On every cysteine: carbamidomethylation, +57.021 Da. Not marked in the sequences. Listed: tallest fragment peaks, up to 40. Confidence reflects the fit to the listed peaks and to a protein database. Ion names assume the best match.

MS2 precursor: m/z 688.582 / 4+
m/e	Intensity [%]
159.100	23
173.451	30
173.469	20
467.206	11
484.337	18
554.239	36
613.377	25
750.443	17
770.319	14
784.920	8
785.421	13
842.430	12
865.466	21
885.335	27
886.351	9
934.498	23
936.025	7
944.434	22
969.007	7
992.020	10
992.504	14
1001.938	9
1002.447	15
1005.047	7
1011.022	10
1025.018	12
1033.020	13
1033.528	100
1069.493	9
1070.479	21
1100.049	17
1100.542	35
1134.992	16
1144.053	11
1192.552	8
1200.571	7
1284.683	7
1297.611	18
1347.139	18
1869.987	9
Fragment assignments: z1 +R 159.100; z4 +LVI 484.337; z5 +E 613.377; z6 +H 750.443; z7 +D 865.466; z13^2 784.920; z14^2 +D 842.430; z16^2 +AL 934.498; z17^2 +D 992.020; z19^2 +SE 1100.049; z21^2 +NS 1200.571; c4 467.206; c5 +S 554.239; c7 +SE 770.319; c8 +D 885.335; c17^2 944.434; c18^2 +D 1001.938; c19^2 +H 1070.479; c20^2 +E 1134.992; c23^2 +LVI 1297.611; z13^2+i 785.421; c18^2+i 1002.447; z19^2+i 1100.542
Proposed peptide: FMGNSSEDALDRELTFGDHELVIR
How sure: 99%
Competing matches: n/a
Formula: C118H183N33O41S
Intensity explained: 59%
Protein match: Sodium/hydrogen exchanger 6 (Slc9a6, A1L3P4)
Position in protein: 653-676
Protein's organism: Mus musculus
Neutral mass: 2750.299 Da
Residues whose order the peaks leave open: F1-G3, S6-E7, A9-L10, R12-G17, L21-I23

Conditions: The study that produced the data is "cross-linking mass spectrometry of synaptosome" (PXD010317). Sampled organism(s): Mus musculus. The sample: run type: fraction series; strain: C57BL/6; material: cerebellum; extract: synaptosome fraction; treatment: DSSO cross-linking; fraction: SCX fraction 18. The proteins underwent trypsin digestion. Which instrument and fragmentation? LTQ Orbitrap Elite and ETD.